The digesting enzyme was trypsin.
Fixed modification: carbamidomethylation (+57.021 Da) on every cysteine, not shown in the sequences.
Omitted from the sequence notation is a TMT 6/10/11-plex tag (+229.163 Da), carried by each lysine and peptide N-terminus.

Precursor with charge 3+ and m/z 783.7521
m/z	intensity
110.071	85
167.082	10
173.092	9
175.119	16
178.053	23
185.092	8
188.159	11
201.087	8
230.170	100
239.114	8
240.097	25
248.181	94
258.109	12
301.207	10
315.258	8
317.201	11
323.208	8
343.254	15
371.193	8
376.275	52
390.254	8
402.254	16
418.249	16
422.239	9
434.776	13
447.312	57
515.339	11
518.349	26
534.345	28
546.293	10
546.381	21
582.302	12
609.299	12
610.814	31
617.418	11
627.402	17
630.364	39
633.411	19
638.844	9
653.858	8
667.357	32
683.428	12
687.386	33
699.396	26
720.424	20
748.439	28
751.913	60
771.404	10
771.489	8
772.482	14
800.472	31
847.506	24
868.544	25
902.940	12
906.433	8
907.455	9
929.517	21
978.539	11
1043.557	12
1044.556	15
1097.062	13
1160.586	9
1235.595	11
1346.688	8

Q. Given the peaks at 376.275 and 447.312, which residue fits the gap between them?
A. The gap amounts to 71.037; the matching residue is alanine (A) at residue mass 71.037.

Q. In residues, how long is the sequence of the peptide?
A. Residues: 18.

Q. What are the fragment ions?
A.
230.17,tag ion
447.31,y2
376.28,y1
630.36,b4
687.39,b5
800.47,b6
518.35,y3
929.52,b7
402.25,b2
1044.56,y8-NH3
1043.56,b8
617.42,y4
515.34,b3
301.21,b1

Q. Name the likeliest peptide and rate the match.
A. ATIDGLENMNSPEMVAAK
Match probability: 90%
Next best: none

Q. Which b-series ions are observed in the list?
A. b1, b2, b3, b4, b5, b6, b7 and b8.

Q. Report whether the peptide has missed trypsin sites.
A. Zero.

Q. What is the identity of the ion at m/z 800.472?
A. m/z: 800.472 | Ion: b6 | Description: the first 6 residues (ATIDGL), charge 1+

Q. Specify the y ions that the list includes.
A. y1, y2, y3 and y4.